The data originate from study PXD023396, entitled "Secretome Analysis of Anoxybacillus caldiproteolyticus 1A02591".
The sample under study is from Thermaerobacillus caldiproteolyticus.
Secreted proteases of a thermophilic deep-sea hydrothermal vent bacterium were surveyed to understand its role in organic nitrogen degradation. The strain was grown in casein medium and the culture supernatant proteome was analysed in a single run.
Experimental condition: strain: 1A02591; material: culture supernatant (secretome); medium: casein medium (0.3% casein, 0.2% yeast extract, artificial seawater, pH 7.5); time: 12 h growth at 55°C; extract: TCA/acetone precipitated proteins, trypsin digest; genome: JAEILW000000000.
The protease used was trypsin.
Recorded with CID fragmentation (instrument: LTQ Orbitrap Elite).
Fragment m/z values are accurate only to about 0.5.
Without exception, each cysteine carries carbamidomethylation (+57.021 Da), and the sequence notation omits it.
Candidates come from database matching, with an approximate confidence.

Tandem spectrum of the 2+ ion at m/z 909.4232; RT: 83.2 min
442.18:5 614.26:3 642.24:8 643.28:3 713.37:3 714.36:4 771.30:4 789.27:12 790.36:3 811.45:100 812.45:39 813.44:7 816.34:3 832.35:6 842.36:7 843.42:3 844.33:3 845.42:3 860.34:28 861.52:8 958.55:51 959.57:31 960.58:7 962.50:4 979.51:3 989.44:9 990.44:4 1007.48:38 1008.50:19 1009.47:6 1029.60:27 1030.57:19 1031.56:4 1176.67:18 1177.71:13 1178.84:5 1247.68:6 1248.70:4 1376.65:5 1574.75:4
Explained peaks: 811.45 = y8, 958.55 = y9, 812.45 = y8 iso1, 1007.48 = b8, 959.57 = y9 iso1, 860.34 = b7, 1029.60 = y10, 1030.57 = y10 iso1, 1008.50 = b8 iso1, 1176.67 = y11, 1177.71 = y11 iso1, 789.27 = b6, 989.44 = b8-H2O, 861.52 = b7 iso1, 642.24 = b5, 842.36 = b7-H2O, 1247.68 = y12, 832.35 = a7, 442.18 = b3, 1248.70 = y12 iso1, 771.30 = b6-H2O, 714.36 = y7, 1574.75 = b14, 790.36 = b6 iso1, 979.51 = a8, 843.42 = b7-H2O iso1, 614.26 = a5, 643.28 = b5 iso1
First choice: YYDEAFAFPTGNPTPK, probability 0.99
Formula: C86H116N18O26 | Error: +0.6 ppm | Matched intensity: 90% | Backbone bonds with an ion: 8 of 15 | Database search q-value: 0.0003 | From protein: M3 family oligoendopeptidase (HNR31_001020, A0A7V9Z563) | Protein positions: 266-281 | Species: Thermaerobacillus caldiproteolyticus | Neutral mass: 1816.832 Da | Order taken from the database: Y1-D3, T10-T14, P15-K16